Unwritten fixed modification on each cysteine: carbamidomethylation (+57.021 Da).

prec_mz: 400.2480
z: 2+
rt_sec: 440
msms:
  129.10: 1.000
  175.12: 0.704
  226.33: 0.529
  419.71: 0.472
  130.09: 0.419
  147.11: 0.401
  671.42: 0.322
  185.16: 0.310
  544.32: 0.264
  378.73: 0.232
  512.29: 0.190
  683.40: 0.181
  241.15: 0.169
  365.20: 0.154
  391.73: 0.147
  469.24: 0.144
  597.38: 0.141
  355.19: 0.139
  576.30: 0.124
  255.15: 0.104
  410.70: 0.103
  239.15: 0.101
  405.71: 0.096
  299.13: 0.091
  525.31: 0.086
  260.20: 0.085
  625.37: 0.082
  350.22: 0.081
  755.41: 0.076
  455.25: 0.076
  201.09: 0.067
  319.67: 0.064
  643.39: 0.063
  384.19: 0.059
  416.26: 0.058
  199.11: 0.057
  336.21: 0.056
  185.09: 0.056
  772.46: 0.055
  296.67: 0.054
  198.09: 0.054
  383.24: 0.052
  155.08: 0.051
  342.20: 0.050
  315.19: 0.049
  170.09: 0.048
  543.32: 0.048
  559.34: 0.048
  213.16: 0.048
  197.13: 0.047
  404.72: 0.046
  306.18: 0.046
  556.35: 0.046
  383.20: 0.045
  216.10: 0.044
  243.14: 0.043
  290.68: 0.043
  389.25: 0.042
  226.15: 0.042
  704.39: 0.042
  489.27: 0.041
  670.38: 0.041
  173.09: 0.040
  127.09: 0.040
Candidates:
* VRGQAIR [0.30]
* RVQGALR [0.25]
More than one peptide fits the precursor and some of the fragments.
Precursor neutral mass: 798.481 Da
Interpreted peaks for the leading candidate:
- y1, 175.12
- y5, 544.32
- b5, 512.29
- y6-NH3, 683.40
- prec-NH3++, 391.73
- a6, 597.38
- b2-NH3, 239.15
- b6, 625.37
- y6-NH3++, 342.20

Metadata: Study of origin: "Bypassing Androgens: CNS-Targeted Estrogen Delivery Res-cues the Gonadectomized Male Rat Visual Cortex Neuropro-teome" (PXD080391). Taxon: Rattus norvegicus. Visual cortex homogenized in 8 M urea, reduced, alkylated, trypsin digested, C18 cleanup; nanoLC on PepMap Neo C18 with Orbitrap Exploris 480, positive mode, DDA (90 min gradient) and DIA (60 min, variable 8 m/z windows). Conditions of this sample: strain: Brown Norway; material: visual cortex; treatment: orchiectomy. Digestion: trypsin. Measurements were performed with Orbitrap Exploris 480 as the instrument.